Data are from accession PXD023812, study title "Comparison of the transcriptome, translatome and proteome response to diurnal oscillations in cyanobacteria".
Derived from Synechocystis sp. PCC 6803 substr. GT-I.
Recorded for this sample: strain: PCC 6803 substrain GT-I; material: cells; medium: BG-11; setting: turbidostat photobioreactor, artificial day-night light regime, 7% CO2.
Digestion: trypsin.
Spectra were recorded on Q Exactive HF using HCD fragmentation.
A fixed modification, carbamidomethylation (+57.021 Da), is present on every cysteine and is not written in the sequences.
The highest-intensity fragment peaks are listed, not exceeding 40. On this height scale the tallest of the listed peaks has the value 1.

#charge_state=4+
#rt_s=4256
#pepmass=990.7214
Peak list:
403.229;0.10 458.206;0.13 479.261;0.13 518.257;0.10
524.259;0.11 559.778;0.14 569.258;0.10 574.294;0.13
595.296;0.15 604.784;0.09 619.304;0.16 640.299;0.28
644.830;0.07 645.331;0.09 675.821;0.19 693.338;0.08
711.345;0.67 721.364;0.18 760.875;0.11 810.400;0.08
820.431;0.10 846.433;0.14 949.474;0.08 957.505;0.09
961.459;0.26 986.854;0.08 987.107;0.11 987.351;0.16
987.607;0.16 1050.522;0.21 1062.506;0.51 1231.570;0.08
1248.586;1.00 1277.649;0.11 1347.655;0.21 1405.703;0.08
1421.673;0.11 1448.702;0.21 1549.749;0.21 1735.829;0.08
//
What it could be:
#1 MTPQPGVPAEEAAAAVAAESSTGTWTTVWTDNLTDLDR (90%)
PTMs: none; Calculated mass: 3958.8531 Da; Cleavages seen: 14 of 37; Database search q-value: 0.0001; Organism: Synechocystis sp.; Order not shown by the fragments: M1-Q4, P5-V7, P8-A15, V16-T24, N32-L33, L36-R38
Assignments:
y3	403.23
y4	518.26
y5	619.30
y7	846.43
y8	961.46
y9	1062.51
y10	1248.59
y11	1347.66
y12	1448.70
y13	1549.75
y14	1735.83
b4	458.21
b7	711.35
b15	1421.67
y10-NH3	1231.57
b7-H2O	693.34
int. PQPGV	479.26
int. PAEEAA	569.26
Probably mixed in: IAEPYAQALIGLAQQQNLTEVFGDNLR (3+, m/z 991.52): y5 574.29, y6 721.36, y7 820.43, y8 949.47, b9 957.51, y9 1050.52, y11 1277.65, y12 1405.70